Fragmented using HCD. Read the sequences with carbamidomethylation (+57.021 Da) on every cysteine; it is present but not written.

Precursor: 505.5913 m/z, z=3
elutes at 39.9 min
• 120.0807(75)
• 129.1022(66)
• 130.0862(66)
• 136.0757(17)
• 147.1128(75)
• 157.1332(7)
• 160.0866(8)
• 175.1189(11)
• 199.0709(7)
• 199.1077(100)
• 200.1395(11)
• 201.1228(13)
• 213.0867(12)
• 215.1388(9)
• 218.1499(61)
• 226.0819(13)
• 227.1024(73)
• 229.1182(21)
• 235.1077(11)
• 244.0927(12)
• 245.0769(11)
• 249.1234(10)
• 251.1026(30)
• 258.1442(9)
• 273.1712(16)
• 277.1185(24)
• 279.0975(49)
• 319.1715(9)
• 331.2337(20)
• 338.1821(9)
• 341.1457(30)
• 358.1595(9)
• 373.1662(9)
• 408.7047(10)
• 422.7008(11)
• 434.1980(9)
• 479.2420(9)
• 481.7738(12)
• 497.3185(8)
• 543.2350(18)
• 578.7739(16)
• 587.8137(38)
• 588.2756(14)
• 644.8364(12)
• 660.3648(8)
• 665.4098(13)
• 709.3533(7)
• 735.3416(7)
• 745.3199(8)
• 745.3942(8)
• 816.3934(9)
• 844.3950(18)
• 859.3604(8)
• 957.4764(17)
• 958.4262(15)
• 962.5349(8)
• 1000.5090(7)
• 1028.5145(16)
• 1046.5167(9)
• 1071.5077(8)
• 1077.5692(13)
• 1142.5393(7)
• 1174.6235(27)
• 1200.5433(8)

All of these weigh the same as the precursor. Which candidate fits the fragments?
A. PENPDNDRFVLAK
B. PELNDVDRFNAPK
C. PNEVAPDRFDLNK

Select A (PENPDNDRFVLAK). Matched b and y ions by option: 13 for A, 5 for B and 5 for C.

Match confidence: 99%
Peak assignments:
120.0807: imm(F)
129.1022: y1-H2O
130.0862: y1-NH3
147.1128: y1
199.1077: a2
200.1395: y2-H2O
201.1228: y2-NH3
213.0867: internal PD
218.1499: y2
226.0819: internal EN-H2O
227.1024: b2
244.0927: internal EN
331.2337: y3
341.1457: b3
481.7738: y8^2+
543.2350: b9^2+
587.8137: y10^2+
644.8364: y11^2+
709.3533: y12^2+
962.5349: y8
1077.5692: y9
1174.6235: y10